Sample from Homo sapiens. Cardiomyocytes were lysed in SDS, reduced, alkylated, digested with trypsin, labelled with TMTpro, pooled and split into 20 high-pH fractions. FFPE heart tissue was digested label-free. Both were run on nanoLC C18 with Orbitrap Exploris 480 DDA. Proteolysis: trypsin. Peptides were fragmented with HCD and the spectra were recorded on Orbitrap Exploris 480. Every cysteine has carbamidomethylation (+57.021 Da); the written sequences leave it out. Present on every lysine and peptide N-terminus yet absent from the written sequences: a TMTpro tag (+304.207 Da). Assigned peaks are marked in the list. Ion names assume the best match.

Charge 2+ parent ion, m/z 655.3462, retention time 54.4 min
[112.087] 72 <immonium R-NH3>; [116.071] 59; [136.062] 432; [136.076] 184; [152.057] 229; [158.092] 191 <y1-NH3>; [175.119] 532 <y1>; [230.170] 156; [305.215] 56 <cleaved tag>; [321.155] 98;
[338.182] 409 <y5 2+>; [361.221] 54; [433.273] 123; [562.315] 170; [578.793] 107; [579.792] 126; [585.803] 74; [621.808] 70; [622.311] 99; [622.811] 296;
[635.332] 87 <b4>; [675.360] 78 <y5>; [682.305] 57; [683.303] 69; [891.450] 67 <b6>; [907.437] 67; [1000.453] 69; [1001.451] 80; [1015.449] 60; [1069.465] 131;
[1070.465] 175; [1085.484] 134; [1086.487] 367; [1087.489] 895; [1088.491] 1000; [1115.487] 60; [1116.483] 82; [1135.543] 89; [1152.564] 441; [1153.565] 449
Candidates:
#1 GSGEQQIMR, 90%
Theoretical neutral mass: 1308.6781 Da; Precursor mass error: -0.2 ppm; Matched intensity: 19%; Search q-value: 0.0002; Neutral mass: 1308.678 Da